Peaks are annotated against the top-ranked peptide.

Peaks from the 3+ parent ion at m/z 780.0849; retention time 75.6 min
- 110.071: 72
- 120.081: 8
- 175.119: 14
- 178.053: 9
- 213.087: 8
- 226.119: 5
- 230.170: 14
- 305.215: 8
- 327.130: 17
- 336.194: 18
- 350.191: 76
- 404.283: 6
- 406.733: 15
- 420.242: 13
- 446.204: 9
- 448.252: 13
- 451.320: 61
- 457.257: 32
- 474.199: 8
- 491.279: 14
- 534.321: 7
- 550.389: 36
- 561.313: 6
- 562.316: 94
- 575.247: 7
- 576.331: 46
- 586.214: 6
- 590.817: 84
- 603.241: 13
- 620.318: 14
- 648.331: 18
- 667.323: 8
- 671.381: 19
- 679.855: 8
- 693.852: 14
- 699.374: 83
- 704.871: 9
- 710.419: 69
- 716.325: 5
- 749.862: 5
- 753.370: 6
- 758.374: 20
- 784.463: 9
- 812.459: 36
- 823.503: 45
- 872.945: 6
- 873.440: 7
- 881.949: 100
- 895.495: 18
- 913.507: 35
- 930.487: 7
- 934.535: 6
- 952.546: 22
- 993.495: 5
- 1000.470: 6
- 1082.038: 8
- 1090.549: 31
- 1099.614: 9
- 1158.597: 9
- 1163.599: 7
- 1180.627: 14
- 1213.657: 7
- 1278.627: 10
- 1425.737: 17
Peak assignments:
y1 +K[TMTpro] 451.320
y2 +V 550.389
y3 +C[Carbamidomethyl] 710.419
y4 +L 823.503
y5 +E 952.546
y6 +F 1099.614
y7 +N 1213.657
y9 +PD 1425.737
b1 +[TMTpro]-D 420.242
b2 +A 491.279
b3 +A 562.316
b4 +H 699.374
b4++ 350.191
b5 +I 812.459
b5++ 406.733
b6 +T 913.507
b6++ 457.257
b9++ +PDN 620.318
b10++ +F 693.852
b11++ +E 758.374
y5-H2O 934.535
b6-H2O 895.495
b6-H2O++ 448.252
b11-NH3++ 749.862
a3 534.321
a4 671.381
a5 784.463
int(PD) 213.087
int(PDN) 327.130
int(PDNF) 474.199
int(PDNFE) 603.241
int(PDNFEL) 716.325
imm(H) 110.071
imm(F) 120.081
tag ion 305.215
Peptide: [TMTpro]-DAAHITPDNFELC[Carbamidomethyl]VK[TMTpro]
Posterior probability: 0.99
Modified residues: a TMTpro tag on the N-terminus, carbamidomethylation on C13 and a TMTpro tag on K15
Mass error: +1.9 ppm
Intensity explained: 66%
Backbone bonds with an ion: 13 of 14
Species: Mus musculus

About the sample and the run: The study's record names Acyrthosiphon pisum and Mus musculus. Conditions of this sample: material: tissue membrane protein fraction (pooled TMT mix of six tissues); tmt channels: kidney, heart, brain, liver, brown adipose tissue, white adipose tissue (2 replicates each), tissue mixture; extract: SDC-ACE enriched de-palmitoylated peptides; method: TMTpro labelling, high pH RP fractionation, Orbitrap Exploris 480, HCD; fraction: high pH fraction 04. Peptides were produced with trypsin as the protease. How were the ions fragmented? By HCD.